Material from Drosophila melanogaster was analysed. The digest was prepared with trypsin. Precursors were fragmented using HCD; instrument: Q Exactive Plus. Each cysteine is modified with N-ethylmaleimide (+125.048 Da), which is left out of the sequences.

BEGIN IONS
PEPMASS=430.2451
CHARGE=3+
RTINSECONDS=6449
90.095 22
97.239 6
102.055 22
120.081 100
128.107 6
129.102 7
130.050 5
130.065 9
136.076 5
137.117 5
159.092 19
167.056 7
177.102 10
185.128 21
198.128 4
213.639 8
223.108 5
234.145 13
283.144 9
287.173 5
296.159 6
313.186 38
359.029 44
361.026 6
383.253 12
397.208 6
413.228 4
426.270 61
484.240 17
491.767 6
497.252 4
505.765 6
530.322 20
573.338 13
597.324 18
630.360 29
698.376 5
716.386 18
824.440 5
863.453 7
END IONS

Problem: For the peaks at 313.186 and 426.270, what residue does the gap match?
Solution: The distance between the peaks is 113.084, which fits the residue mass of leucine or isoleucine (L/I), 113.084.

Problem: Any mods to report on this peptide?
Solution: Yes, this peptide has a heavy SILAC label on K1 and a heavy SILAC label on R10.

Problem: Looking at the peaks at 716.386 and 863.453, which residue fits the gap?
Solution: The gap equals 147.067 and corresponds to phenylalanine (F), which has a residue mass of 147.068.

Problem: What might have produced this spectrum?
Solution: K[Label:13C(6)15N(2)]FVFEGFLQR[Label:13C(6)15N(4)] (very strong)

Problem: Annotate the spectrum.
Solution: immonium E 102.06, immonium F 120.08, y1 185.13, y3^2+ 213.64, y4^2+ 287.17, y2-NH3 296.16, y2 313.19, b3 383.25, y3 426.27, b4 530.32, y4 573.34, y5 630.36, b6-H2O 698.38, b6 716.39, b7 863.45